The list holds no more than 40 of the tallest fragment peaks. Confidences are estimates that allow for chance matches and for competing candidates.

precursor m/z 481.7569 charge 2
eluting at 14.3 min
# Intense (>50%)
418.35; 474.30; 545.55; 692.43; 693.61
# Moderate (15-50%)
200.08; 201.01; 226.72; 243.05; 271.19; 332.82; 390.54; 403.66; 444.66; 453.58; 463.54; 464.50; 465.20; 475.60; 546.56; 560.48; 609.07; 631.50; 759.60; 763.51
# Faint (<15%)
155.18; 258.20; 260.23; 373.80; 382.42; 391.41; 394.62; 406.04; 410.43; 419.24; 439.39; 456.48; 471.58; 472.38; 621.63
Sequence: AGAAFAAAQGK (99%)
Formula: C42H67N13O13
Calculated mass: 961.4981 Da
From protein: Secreted protein (SLIV_27025, A0ABN4E7D2)
Protein positions: 233-243
Organism: Streptomyces lividans
Measured neutral mass: 961.499 Da
Order taken from the database: A1-A3, G10-K11
Fragment assignments: 200.08 (b3); 271.19 (b4); 382.42 (y8^2); 418.35 (b5); 419.24 (b5 isotope); 474.30 (y5); 545.55 (y6); 546.56 (y6 isotope); 560.48 (b7); 631.50 (b8); 692.43 (y7); 759.60 (b9); 763.51 (y8)

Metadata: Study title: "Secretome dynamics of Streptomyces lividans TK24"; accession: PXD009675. Derived from Streptomyces lividans TK24. Culture supernatant filtered, proteins precipitated with TCA/acetone; in-solution digestion (MM, MMCAS) or in-gel digestion (NB, Ph); peptides analysed on Orbitrap Q Exactive / LTQ Orbitrap Velos. Conditions of this sample: strain: TK24; material: culture supernatant (secretome); medium: minimal medium; time: late-log exponential phase; method: in-solution digestion. Digestion protease: trypsin. Fragmentation | CID. Fragment masses are of low resolution, good to about 0.5 m/z.